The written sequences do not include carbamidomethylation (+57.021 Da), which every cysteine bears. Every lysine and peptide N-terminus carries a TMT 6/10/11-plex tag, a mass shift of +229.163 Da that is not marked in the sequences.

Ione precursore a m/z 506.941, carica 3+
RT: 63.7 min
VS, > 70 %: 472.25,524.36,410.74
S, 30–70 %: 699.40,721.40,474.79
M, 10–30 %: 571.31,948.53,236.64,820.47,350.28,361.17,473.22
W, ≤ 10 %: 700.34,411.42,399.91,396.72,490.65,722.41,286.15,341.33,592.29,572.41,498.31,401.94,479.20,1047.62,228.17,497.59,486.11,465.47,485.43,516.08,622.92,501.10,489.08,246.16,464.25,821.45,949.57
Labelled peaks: 228.17 (y2-H2O), 236.64 (y4++), 246.16 (y2), 286.15 (y5++), 341.33 (y6-H2O++), 350.28 (y6++), 361.17 (b4++), 399.91 (y7++), 410.74 (b5++), 472.25 (y4), 473.22 (y4 iso1), 474.79 (b6++), 524.36 (b7++), 571.31 (y5), 572.41 (y5 iso1), 592.29 (b3), 699.40 (y6), 700.34 (y6 iso1), 721.40 (b4), 722.41 (b4 iso1), 820.47 (b5), 821.45 (b5 iso1), 948.53 (b6), 949.57 (b6 iso1), 1047.62 (b7)
Suggested sequence: FSQEVQVPEAR (0.99)
PTMs: only the fixed ones; Elemental formula: C64[13C]4H108N17[15N]O21; Monoisotopic mass: 1517.8041 Da; Matched intensity: 90%; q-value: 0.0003; Protein: Ribonucleoside-diphosphate reductase subunit M2 B (RRM2B, Q7LG56); Species: Homo sapiens; Observed mass: 1517.801 Da; Order not fixed by the main ion series: F1-Q3, P8-E9, A10-R11

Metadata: The material is from Homo sapiens. Conditions of this sample: fraction: 18. Proteins were subjected to digestion with trypsin. Mass spectrometer Orbitrap Fusion Lumos, fragmentation CID. Fragment m/z values are accurate only to about 0.5.